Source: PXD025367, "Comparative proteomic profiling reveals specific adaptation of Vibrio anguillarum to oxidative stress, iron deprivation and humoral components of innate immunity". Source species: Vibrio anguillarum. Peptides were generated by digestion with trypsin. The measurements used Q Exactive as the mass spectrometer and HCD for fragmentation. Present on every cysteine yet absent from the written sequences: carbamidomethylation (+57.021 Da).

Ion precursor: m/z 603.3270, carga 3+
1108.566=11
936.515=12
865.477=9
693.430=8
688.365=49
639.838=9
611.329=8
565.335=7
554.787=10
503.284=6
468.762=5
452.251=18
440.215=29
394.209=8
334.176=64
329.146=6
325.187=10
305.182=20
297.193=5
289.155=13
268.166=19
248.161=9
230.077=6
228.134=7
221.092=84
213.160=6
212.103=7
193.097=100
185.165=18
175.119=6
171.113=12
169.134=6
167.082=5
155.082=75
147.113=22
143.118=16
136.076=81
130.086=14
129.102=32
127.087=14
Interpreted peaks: y1 at 147.113, y2 at 248.161, y3 at 305.182, y4 at 452.251, y5 at 565.335, y6 at 693.430, y8 at 865.477, y9 at 936.515, y9^2 at 468.762, y11 at 1108.566, y11^2 at 554.787, y12^2 at 611.329, y13^2 at 639.838, y14^2 at 688.365, b2 at 221.092, b3 at 334.176, y1-H2O at 129.102, y1-NH3 at 130.086, a2 at 193.097, int PG-CO at 127.087, int GL-CO at 143.118, int PG at 155.082, int GL at 171.113, int IV-CO at 185.165, int IV at 213.160, int GLG at 228.134, int PGL at 268.166, int PGLG at 325.187, int PGLGD at 440.215, immonium Y at 136.076
Match: GYIVPGLGDAGDKIFGTK, probability 99%
PTMs: none; Chemical formula: C83H130N20O25; Calculated mass: 1806.9516 Da; Precursor error: +4.2 ppm; Explained intensity: 92%; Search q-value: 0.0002; Species: Vibrio anguillarum; Neutral mass: 1806.959 Da; Residues whose order the peaks leave open: G1-Y2, G8-D9, G11-D12